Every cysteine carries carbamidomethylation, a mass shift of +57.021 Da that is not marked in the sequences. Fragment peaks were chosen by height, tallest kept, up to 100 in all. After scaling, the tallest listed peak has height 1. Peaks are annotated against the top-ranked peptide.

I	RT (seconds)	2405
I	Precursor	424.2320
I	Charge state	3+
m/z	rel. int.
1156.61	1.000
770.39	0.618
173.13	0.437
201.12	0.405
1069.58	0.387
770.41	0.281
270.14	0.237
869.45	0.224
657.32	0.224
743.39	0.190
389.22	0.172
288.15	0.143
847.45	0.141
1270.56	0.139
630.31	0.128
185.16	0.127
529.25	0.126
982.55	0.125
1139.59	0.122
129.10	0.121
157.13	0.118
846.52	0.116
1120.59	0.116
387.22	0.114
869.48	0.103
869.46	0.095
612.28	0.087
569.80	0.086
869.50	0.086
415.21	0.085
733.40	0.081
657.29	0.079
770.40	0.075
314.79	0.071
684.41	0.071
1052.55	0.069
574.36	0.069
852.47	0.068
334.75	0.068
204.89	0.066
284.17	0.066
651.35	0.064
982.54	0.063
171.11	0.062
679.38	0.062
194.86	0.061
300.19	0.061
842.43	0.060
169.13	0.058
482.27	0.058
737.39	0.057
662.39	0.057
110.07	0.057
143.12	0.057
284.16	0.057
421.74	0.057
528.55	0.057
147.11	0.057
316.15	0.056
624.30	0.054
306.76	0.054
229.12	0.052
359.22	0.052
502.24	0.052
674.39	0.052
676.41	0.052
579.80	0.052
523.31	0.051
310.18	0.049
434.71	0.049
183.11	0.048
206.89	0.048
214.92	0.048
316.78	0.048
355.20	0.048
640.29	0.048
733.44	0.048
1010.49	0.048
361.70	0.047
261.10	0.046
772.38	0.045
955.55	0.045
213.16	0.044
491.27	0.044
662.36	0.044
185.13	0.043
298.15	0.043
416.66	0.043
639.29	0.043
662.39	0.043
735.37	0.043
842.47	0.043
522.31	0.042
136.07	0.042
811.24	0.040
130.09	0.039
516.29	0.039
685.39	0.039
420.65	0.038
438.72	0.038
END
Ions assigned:
y1 +K: 147.11
y2 +H: 284.17
y3 +A: 355.20
y4 +M[+15.9949]: 502.24
y5 +Q: 630.31
y6 +I: 743.39
y7 +V: 842.47
y7++: 421.74
y8 +L: 955.55
b2 +LS: 201.12
b3 +S[+27.9949]: 316.15
y9-H2O: 1052.55
y10-H2O: 1139.59
b2-H2O: 183.11
a2: 173.13
a3: 288.15
Imm-H: 110.07
Proposed peptide: LSS[+27.9949]LVIQM[+15.9949]AHK - 30%
Precursor neutral mass: 1269.674 Da

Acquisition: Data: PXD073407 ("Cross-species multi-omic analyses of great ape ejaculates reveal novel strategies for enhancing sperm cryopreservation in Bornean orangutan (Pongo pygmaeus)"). The study covers Pan troglodytes and Pongo pygmaeus. Experimental condition: material: sperm cells. The protease used was trypsin. Which instrument? Orbitrap Fusion.